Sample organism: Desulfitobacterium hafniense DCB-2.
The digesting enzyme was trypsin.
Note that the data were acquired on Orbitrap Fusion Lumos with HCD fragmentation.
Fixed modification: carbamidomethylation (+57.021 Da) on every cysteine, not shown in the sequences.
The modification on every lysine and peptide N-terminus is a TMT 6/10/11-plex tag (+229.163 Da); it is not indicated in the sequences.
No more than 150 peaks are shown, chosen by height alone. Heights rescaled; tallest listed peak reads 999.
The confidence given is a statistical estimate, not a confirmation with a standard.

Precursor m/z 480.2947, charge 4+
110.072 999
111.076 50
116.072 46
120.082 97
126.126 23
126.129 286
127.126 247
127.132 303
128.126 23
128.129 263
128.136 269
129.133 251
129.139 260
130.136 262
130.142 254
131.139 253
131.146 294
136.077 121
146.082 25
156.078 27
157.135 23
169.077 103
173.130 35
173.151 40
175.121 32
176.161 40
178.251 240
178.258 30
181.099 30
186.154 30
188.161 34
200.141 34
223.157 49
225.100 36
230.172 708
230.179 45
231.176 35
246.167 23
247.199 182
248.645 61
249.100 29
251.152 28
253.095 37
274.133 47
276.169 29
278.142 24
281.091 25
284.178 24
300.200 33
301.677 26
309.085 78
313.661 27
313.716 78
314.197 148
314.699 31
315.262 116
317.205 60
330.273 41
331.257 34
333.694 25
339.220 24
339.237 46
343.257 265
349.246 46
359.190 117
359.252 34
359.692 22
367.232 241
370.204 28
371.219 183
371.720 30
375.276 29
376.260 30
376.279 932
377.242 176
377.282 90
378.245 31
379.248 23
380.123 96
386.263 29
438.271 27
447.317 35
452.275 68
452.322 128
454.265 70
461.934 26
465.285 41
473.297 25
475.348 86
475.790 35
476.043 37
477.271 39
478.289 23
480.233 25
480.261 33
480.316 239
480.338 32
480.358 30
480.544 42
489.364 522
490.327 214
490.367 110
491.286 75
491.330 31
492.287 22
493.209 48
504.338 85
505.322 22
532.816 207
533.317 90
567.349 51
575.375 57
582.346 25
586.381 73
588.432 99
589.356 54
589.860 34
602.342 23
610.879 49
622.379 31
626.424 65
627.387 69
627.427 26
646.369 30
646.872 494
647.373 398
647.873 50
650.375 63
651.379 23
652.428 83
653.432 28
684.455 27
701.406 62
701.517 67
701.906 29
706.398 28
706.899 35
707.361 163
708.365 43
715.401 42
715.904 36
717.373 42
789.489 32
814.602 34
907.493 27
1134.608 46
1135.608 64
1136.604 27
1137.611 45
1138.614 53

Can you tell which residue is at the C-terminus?
It is lysine (K).

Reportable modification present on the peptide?
Reportable modification: yes; deamidation on N7.

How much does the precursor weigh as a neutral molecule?
Multiplying (m/z − 1.00728) by 4 gives a neutral mass of 1917.150 Da.

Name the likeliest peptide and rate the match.
FNTDKLN(deam)HIK 0.98

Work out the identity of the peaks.
110.07 = Imm-H, 376.28 = y1, 230.17 = intact tag, 489.36 = y2, 646.87 = b7++, 647.37 = b7++ M+1, 127.13 = reporter ion, 131.15 = reporter ion, 126.13 = reporter ion, 128.14 = reporter ion, 128.13 = reporter ion, 130.14 = reporter ion, 129.14 = reporter ion, 130.14 = reporter ion, 131.14 = reporter ion, 129.13 = reporter ion, 127.13 = reporter ion, 532.82 = b5++, 377.24 = b1, 707.36 = b4, 490.37 = y2 M+1, 120.08 = Imm-F, 377.28 = y1 M+1, 533.32 = b5++ M+1, 313.72 = y3++, 491.29 = b2, 586.38 = int DKL, 626.42 = y3, 701.41 = int DKLN(deam), 589.36 = b6++, 647.87 = b7++ M+2, 111.08 = Imm-H M+1, 223.16 = int HI-CO, 349.25 = a1, 708.37 = b4 M+1, 715.40 = b8++, 477.27 = b8+++, 476.04 = parent-H2O++++ M+1, 253.10 = int N(deam)H, 715.90 = b8++ M+1, 225.10 = int N(deam)H-CO, 231.18 = intact tag M+1, 475.79 = parent-H2O++++, 706.90 = b8-H2O++ M+1, 589.86 = b6++ M+1, 359.25 = y1-NH3, 378.25 = b1 M+1, 251.15 = int HI, 706.40 = b8-H2O++, 627.43 = y3 M+1, 473.30 = int DK, 126.13 = reporter ion, 128.13 = reporter ion, 492.29 = b2 M+1